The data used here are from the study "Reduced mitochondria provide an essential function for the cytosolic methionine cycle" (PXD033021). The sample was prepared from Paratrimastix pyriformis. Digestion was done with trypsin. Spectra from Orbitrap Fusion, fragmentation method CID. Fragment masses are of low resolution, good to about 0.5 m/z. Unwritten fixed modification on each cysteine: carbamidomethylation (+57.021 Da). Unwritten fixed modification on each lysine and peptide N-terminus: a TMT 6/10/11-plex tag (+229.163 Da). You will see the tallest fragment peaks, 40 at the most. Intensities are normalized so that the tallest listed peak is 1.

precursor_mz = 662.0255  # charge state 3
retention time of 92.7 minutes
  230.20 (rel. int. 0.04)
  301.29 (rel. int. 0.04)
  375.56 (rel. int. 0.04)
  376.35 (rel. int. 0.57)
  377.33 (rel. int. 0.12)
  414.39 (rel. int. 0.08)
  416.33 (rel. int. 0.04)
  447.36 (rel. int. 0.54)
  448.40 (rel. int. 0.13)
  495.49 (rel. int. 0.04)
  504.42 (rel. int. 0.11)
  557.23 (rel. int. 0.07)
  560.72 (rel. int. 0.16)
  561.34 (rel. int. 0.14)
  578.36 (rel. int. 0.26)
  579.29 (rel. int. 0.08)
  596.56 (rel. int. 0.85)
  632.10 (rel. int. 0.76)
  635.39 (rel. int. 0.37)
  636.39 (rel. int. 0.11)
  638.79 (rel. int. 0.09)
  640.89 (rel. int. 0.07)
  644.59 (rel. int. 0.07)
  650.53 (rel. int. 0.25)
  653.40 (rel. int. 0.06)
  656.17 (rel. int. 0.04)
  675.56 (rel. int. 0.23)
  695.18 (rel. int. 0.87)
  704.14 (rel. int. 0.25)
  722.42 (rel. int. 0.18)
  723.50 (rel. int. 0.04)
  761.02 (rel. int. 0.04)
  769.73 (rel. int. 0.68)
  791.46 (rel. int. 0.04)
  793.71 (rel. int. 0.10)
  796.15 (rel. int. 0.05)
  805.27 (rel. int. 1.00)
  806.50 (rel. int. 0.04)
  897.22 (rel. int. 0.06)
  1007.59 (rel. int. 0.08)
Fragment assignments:
376.35	y1 +K
447.36	y2 +A
578.36	y3 +M
635.39	y4 +G
722.42	y5 +S
791.46	b5
1007.59	b7 +TD
504.42	b7^2
560.72	b8^2 +L
596.56	b9^2 +A
632.10	b10^2 +A
675.56	b11^2 +S
704.14	b12^2 +G
769.73	b13^2 +M
805.27	b14^2 +A
495.49	b7-H2O^2
695.18	b12-H2O^2
796.15	b14-H2O^2
656.17	precursor-H2O^3
377.33	y1 M+1
448.40	y2 M+1
579.29	y3 M+1
636.39	y4 M+1
Ranking:
1) QYQAATDLAASGMAK | very strong, 99%
Elemental formula: C80[13C]8H144N20[15N]2O27S | Calculated monoisotopic mass: 1983.0501 Da | Share of listed intensity explained: 86% | Backbone bonds with an ion: 9 of 14 | Measured neutral mass: 1983.055 Da